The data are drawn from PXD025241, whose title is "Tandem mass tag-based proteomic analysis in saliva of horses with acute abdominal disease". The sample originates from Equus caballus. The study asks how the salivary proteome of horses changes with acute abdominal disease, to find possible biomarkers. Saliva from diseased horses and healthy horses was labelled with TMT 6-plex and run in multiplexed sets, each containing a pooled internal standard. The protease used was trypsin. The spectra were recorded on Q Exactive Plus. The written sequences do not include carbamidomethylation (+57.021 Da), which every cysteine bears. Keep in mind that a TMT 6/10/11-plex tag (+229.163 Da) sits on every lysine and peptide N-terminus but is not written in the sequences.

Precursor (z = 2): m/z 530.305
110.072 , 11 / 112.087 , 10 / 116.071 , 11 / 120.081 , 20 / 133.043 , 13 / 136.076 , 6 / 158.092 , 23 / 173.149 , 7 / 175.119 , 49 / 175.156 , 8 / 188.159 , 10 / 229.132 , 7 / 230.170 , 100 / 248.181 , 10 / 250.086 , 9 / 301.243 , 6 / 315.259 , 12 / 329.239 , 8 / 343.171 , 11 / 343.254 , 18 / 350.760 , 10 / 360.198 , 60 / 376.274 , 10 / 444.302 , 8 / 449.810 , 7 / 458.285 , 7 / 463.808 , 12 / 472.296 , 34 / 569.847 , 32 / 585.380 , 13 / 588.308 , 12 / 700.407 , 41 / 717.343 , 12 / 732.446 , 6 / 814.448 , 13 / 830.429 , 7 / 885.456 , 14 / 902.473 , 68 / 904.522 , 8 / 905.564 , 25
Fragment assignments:
112.087  R-NH3 immonium
158.092  y1-NH3
175.119  y1
229.132  y2-NH3
230.170  intact tag
315.259  a1
343.171  y3-NH3
343.254  b1
360.198  y3
444.302  a2
472.296  b2
585.380  b3
588.308  y5
700.407  b4
814.448  b5
Interpretation: LEIDNAR
ID confidence: secure
Modifications: only the fixed ones
Formula: C42[13C]4H79N12[15N]O15
Calculated mass: 1058.5923 Da
Backbone bonds with an ion: 6 of 6
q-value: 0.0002
Measured neutral mass: 1058.595 Da
Peptide ends: one end was not made by the enzyme
Order not fixed by the main ion series: none